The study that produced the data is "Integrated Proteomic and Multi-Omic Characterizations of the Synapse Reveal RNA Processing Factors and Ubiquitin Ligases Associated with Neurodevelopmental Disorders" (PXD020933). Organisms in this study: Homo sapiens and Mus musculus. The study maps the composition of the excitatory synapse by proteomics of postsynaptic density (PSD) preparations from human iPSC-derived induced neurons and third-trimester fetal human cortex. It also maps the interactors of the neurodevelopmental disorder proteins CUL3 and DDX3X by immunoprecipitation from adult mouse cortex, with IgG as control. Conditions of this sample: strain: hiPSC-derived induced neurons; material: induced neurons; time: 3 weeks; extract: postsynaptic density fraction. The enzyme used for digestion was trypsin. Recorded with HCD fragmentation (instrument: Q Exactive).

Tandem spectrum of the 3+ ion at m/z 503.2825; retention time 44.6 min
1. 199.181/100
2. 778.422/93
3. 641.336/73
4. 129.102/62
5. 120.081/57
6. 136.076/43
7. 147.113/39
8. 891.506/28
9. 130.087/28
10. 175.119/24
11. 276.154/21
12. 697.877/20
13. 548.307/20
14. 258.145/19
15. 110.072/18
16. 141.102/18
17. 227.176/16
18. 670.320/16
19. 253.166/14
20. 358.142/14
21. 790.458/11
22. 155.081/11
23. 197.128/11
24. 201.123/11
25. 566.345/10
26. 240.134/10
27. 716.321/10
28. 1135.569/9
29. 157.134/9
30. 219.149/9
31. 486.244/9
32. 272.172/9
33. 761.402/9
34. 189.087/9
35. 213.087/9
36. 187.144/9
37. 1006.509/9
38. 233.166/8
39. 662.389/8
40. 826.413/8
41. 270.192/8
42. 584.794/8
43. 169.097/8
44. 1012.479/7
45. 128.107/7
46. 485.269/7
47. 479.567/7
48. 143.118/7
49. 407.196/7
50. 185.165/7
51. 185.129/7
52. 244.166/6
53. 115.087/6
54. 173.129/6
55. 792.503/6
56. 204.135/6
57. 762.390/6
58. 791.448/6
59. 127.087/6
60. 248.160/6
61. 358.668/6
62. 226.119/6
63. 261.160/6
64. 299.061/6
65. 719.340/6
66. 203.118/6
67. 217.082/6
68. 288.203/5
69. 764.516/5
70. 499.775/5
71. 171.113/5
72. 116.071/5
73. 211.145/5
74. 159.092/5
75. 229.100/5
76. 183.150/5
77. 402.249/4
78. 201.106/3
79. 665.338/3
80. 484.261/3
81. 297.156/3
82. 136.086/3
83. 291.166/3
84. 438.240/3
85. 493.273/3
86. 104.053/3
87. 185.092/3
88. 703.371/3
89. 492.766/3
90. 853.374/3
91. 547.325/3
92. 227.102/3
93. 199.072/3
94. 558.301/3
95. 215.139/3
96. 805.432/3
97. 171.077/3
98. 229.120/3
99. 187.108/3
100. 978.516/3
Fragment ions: 104.05 M immonium; 129.10 y1-H2O; 130.09 y1-NH3; 147.11 y1; 199.18 a2; 227.18 b2; 258.15 y2-H2O; 276.15 y2; 288.20 b5-H2O^2; 297.16 int(PQA); 358.14 int(PME); 358.67 y6^2; 407.20 y3; 584.79 y10^2; 641.34 y11^2; 697.88 y12^2; 764.52 a7; 792.50 b7; 1012.48 y9
Rank 1: LILRPQAPDPMEK
ID confidence: near certain, 99%
PTMs: none | Chemical formula: C67H114N18O19S | Matched intensity: 37% | Cleavages seen: 8 of 12 | Order taken from the database: P5-A7, P8-P10